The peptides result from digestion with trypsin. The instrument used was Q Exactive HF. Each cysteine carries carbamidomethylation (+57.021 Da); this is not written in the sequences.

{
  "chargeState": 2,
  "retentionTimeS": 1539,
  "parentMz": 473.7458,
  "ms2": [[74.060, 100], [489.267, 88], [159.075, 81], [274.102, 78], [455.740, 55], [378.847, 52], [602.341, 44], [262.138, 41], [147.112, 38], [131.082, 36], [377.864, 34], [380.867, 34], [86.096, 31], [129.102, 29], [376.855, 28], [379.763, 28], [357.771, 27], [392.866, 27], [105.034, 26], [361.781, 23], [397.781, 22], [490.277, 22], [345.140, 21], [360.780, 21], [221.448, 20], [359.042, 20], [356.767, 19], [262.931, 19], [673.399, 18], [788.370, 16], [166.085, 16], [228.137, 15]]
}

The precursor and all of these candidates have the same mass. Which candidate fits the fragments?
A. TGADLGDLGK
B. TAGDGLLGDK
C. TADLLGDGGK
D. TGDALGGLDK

D, namely TGDALGGLDK.

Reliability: very high, 99%
What each peak is: a1 (74.060), y5 (489.267), b2 (159.075), b3 (274.102), y6 (602.341), y2 (262.138), y1 (147.112), a2 (131.082), imm. L/I (86.096), y1-18 (129.102), b4 (345.140), y7 (673.399)